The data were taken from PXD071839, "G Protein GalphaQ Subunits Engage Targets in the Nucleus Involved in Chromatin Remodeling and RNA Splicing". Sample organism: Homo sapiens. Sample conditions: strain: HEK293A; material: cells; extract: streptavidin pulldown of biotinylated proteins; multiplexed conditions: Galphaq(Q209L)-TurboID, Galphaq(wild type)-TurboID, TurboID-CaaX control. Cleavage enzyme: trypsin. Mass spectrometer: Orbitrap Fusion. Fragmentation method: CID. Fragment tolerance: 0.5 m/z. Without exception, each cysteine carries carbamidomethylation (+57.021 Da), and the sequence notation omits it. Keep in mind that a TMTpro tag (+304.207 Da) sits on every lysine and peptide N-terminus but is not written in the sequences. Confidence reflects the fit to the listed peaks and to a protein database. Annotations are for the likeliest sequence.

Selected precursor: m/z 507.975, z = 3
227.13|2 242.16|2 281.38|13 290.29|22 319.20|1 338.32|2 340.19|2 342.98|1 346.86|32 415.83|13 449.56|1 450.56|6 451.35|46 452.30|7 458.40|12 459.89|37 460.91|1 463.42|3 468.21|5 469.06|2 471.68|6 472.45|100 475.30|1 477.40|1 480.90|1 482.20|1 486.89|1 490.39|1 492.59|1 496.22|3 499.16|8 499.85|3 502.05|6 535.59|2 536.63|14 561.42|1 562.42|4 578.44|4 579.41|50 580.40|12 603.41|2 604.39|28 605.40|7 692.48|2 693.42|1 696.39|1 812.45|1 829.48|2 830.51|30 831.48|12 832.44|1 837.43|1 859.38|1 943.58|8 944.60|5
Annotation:
  451.35 y1 +K
  579.41 y2 +Q
  290.29 y2^2
  692.48 y3 +I
  346.86 y3^2
  459.89 y5^2 +PE
  604.39 b3 +GLE
  830.51 b5 +PE
  415.83 b5^2
  943.58 b6 +I
  472.45 b6^2
  536.63 b7^2 +Q
  562.42 y2-NH3
  463.42 b6-H2O^2
  502.05 precursor-H2O^3
  452.30 y1 13C
  580.40 y2 13C
  605.40 b3 13C
  693.42 y3 13C
  831.48 b5 13C
  944.60 b6 13C
Proposed sequence: GLEPEIQK, probability 98%
Intensity explained: 82% | Bond coverage: 4 of 7 | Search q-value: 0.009 | Protein: Centrosomal protein of 131 kDa (CEP131, Q9UPN4) | Location: 710-717 | Observed mass: 1520.903 Da | Stretches of unproven order: G1-E3, P4-E5